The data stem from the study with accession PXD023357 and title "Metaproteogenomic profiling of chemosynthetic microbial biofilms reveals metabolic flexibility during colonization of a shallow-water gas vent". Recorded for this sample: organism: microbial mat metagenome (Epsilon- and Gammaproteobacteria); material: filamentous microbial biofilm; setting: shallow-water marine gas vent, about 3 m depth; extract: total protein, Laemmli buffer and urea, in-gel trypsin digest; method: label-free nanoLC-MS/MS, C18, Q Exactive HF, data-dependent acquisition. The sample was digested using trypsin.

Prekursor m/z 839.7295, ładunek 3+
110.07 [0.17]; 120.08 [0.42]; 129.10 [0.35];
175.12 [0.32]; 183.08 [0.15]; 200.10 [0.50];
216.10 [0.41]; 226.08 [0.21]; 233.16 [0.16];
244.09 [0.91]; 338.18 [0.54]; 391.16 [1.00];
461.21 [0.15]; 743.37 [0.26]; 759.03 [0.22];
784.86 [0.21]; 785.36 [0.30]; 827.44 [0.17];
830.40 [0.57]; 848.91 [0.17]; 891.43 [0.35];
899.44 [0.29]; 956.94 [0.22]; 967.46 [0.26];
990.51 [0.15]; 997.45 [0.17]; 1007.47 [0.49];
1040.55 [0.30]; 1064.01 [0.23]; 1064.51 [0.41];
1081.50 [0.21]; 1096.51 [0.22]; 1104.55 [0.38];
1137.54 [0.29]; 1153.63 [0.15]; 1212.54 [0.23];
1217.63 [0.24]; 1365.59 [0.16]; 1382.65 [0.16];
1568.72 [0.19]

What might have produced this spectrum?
{"NEFLTDTKGEGIMNHSYLEYR": "secure"}

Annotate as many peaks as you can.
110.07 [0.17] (imm(H)); 120.08 [0.42] (imm(F)); 129.10 [0.35] (unknown);
175.12 [0.32] (y1); 183.08 [0.15] (unknown); 200.10 [0.50] (unknown);
216.10 [0.41] (a2); 226.08 [0.21] (b2-18); 233.16 [0.16] (unknown);
244.09 [0.91] (b2); 338.18 [0.54] (y2); 391.16 [1.00] (b3);
461.21 [0.15] (unknown); 743.37 [0.26] (y5); 759.03 [0.22] (unknown);
784.86 [0.21] (y13^2); 785.36 [0.30] (y13^2 iso1); 827.44 [0.17] (unknown);
830.40 [0.57] (y6); 848.91 [0.17] (y14^2); 891.43 [0.35] (unknown);
899.44 [0.29] (y15^2); 956.94 [0.22] (y16^2); 967.46 [0.26] (y7);
990.51 [0.15] (unknown); 997.45 [0.17] (unknown); 1007.47 [0.49] (y17^2);
1040.55 [0.30] (unknown); 1064.01 [0.23] (y18^2); 1064.51 [0.41] (y18^2 iso1);
1081.50 [0.21] (y8); 1096.51 [0.22] (unknown); 1104.55 [0.38] (unknown);
1137.54 [0.29] (y19^2); 1153.63 [0.15] (unknown); 1212.54 [0.23] (y9);
1217.63 [0.24] (unknown); 1365.59 [0.16] (unknown); 1382.65 [0.16] (y11);
1568.72 [0.19] (y13)
Probably co-isolated: AGANFLNVNQM[+15.9949]VIDR, 2+, precursor 839.42. Ions: b3 200.10, b5 461.21, y7 891.43, y8 990.51, y9 1104.55, y10 1217.63